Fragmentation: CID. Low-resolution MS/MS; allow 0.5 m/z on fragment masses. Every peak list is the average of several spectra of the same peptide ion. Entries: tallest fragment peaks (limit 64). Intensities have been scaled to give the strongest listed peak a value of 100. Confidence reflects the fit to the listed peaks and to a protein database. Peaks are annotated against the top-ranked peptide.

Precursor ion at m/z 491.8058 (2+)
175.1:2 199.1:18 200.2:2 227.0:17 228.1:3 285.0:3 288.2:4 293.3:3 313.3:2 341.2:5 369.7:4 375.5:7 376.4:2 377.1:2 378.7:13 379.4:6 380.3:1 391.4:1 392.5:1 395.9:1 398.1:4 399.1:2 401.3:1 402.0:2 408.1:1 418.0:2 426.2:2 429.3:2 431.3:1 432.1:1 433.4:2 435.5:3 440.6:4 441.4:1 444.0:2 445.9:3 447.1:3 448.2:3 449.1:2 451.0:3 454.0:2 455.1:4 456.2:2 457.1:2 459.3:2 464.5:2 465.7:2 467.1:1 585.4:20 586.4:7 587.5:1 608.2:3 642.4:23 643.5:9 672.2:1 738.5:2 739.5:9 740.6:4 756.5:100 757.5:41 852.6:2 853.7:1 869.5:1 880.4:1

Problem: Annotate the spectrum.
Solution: 175.1: y1, 199.1: a2, 227.0: b2, 288.2: y2, 293.3: y5++, 313.3: a3, 341.2: b3, 378.7: y7++, 398.1: b4, 399.1: b4 isotope, 435.5: y8++, 585.4: y5, 586.4: y5 isotope, 642.4: y6, 643.5: y6 isotope, 739.5: y7-NH3, 740.6: y7-NH3 isotope, 756.5: y7, 757.5: y7 isotope

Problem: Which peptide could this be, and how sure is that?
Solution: LINGPLSLR (prob. 99%)

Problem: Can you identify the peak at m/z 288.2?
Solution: At m/z 288.2 the ion is y2, which denotes the last 2 residues (LR), charge 1+.

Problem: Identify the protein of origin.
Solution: Uncharacterized HTH-type transcriptional regulator YijO (yijO, P32677), residues 12 to 20.

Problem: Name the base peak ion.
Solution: At m/z 756.5 the ion is y7, which denotes the last 7 residues (NGPLSLR), charge 1+.